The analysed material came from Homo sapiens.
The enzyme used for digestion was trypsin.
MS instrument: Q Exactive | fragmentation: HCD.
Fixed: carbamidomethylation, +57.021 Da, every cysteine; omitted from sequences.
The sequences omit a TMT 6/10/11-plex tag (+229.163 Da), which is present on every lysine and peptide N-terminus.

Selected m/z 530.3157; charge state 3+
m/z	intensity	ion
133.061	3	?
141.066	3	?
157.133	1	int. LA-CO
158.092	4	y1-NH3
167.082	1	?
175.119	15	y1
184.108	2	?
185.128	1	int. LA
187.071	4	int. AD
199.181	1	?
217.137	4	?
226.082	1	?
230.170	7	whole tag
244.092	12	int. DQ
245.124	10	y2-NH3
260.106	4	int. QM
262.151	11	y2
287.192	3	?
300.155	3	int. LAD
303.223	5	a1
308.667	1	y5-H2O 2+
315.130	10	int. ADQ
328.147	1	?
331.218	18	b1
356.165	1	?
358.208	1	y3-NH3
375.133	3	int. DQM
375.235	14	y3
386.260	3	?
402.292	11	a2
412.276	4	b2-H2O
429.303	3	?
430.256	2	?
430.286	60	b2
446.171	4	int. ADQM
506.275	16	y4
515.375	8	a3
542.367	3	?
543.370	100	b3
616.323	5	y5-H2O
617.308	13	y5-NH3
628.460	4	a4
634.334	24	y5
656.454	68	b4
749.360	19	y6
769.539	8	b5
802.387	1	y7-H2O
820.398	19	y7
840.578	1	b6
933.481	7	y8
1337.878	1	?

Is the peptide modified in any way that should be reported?
None.

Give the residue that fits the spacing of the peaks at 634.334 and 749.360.
The difference is 115.026, which corresponds to aspartate (D), residue mass 115.027.

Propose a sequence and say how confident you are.
* TVLLLADQMISR, probability 99%

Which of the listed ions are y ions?
y1, y2, y3, y4, y5, y6, y7 and y8.

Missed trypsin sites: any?
Missed sites: 0.

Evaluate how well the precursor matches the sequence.
The deviation from the calculated m/z of 530.3146 is +2.0 ppm.

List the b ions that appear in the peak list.
b1, b2, b3, b4, b5 and b6.